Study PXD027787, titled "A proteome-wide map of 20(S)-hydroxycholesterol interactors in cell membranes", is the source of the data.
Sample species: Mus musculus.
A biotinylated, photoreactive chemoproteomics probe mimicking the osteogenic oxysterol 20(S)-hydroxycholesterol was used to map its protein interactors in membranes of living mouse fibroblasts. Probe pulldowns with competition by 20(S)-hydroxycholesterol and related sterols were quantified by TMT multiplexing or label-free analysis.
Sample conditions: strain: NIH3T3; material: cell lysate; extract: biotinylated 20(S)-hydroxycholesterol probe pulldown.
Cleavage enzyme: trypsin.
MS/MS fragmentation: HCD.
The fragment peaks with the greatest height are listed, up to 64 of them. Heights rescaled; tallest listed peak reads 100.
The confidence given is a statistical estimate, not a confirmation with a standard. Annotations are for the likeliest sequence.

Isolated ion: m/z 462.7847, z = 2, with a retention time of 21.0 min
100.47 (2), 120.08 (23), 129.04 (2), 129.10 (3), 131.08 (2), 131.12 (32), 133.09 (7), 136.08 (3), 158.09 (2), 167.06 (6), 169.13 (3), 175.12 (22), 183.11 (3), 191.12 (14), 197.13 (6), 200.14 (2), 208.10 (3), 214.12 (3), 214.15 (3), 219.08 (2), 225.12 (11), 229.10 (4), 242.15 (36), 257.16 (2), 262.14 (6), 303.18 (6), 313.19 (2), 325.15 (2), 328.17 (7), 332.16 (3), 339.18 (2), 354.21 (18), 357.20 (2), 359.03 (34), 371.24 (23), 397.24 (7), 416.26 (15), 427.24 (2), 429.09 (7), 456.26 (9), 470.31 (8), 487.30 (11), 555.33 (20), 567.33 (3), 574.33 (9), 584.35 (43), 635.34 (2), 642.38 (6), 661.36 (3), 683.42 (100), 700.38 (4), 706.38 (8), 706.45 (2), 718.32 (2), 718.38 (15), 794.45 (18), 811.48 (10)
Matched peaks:
m/z 175.12: y1+ +R
m/z 371.24: y3+ +PV
m/z 470.31: y4+ +V
m/z 584.35: y5+ +N
m/z 683.42: y6+ +V
m/z 811.48: y7+ +Q
m/z 242.15: b2+ +LQ
m/z 158.09: y1-NH3+
m/z 257.16: y2-NH3+
m/z 354.21: y3-NH3+
m/z 567.33: y5-NH3+
m/z 794.45: y7-NH3+
m/z 225.12: b2-NH3+
m/z 214.15: a2+
m/z 169.13: internal-VP-CO
m/z 197.13: internal-VP
m/z 214.12: internal-VN
m/z 313.19: internal-VNV
Rank 1: LQVNVPVR
Confidence in the match: very strong
Alternative assignments: none
Modified residues: none; Calculated mass: 923.5553 Da; Precursor error: -0.4 ppm; Cleavages seen: 6 of 7; Species: Mus musculus; Measured neutral mass: 923.555 Da